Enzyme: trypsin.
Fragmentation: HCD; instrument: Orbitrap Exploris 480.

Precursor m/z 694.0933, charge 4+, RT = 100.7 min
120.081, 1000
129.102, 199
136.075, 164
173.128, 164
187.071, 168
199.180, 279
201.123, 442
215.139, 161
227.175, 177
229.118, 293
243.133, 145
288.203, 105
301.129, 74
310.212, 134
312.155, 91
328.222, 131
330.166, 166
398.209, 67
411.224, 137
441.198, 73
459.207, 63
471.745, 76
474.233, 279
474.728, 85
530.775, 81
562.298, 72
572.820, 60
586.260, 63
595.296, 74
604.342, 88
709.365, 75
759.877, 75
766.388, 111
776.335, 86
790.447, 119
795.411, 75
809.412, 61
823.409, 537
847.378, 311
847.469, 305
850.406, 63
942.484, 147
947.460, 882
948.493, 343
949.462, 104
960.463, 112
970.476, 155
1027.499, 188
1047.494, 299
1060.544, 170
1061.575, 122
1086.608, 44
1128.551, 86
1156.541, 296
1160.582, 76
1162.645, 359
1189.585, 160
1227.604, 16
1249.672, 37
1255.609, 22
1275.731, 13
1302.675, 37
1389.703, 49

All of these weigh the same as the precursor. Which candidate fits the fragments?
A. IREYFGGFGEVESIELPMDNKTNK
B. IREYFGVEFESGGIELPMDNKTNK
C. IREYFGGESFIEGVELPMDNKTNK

The answer is A. Matched fragment ions of the b and y series: 20 for A, 12 for B and 12 for C.

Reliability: near certain
Peak identities: 120.081 is imm F | 129.102 is y1-H2O | 136.075 is imm Y | 173.128 is internal-SI-CO | 187.071 is internal-GE | 201.123 is internal-SI | 215.139 is internal-IE-CO | 229.118 is internal-EV | 243.133 is internal-IE | 312.155 is internal-ESI-H2O | 330.166 is internal-ESI | 459.207 is internal-ESIE | 474.233 is y8^2 | 530.775 is y9^2 | 562.298 is b4 | 586.260 is internal-PMDNK | 595.296 is y10^2 | 604.342 is y5 | 709.365 is b5 | 759.877 is y13^2 | 766.388 is b6 | 795.411 is a7 | 809.412 is y14^2 | 823.409 is b7 | 850.406 is y7 | 942.484 is a8 | 947.460 is y8 | 970.476 is b8 | 1027.499 is b9 | 1060.544 is y9 | 1128.551 is a10 | 1156.541 is b10 | 1189.585 is y10 | 1255.609 is b11 | 1302.675 is y11 | 1389.703 is y12